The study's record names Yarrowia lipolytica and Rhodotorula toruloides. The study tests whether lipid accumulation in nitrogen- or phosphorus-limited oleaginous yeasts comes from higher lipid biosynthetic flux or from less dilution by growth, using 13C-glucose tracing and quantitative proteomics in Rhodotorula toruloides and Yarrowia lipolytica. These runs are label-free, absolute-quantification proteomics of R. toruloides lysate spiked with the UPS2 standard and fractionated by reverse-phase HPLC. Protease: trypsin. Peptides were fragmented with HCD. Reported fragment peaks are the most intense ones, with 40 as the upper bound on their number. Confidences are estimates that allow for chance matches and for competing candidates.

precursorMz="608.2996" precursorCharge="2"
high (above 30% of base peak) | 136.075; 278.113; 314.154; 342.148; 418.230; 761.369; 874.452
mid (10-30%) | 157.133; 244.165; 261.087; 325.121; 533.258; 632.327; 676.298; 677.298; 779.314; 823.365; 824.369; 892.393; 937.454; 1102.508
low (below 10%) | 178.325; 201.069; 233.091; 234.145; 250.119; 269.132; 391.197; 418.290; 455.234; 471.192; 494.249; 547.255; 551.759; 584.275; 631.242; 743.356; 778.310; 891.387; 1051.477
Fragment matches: [(874.452, "y8"), (418.230, "y4"), (342.148, "b2"), (314.154, "a2"), (761.369, "y7"), (1102.508, "y9"), (632.327, "y6"), (533.258, "y5"), (743.356, "y7-18"), (455.234, "b3"), (584.275, "b4"), (551.759, "y9^2"), (234.145, "y2"), (471.192, "int C[Nethylmaleimide]IE"), (1051.477, "b9-18")]
Putative peptide: LC[Nethylmaleimide]IEVDPSSK (99%)
Monoisotopic mass: 1214.5853 Da
Precursor error: -0.5 ppm
Observed mass: 1214.585 Da
Residues the ladder does not order: P7-S8, S9-K10